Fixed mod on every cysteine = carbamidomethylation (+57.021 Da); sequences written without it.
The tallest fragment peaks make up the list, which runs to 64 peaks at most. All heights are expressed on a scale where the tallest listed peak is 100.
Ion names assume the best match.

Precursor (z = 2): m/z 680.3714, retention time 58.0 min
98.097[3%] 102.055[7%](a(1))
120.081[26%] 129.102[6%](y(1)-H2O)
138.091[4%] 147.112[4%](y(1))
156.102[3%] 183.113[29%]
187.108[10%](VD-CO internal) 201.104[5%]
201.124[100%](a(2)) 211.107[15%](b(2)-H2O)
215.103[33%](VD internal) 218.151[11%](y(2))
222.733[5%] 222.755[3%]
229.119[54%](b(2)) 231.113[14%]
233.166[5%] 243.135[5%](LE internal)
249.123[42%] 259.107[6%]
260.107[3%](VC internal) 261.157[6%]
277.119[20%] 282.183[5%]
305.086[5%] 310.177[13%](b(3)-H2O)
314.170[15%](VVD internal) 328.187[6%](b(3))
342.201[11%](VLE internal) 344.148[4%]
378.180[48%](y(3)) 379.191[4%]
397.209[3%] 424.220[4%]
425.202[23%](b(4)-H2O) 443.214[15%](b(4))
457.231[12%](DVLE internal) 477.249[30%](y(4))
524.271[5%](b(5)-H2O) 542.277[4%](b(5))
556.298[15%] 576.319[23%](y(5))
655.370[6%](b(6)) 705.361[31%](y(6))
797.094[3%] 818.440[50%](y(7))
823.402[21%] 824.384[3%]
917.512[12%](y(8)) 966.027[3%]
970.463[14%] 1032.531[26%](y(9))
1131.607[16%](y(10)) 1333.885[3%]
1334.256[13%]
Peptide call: EVVDVLEVVCAK
Est. probability: 0.90
Modified residues: only the fixed ones
Elemental formula: C59H102N14O20S
Error: +12.3 ppm
Intensity explained: 69%
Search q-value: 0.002
Order taken from the database: E1-V2

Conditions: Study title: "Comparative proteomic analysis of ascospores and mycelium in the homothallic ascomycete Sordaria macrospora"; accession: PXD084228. Sample species: Sordaria macrospora. Sample details: genotype: wild type; medium: SWG medium. Digested with trypsin. Spectra were acquired by HCD fragmentation; the instrument was Q Exactive HF.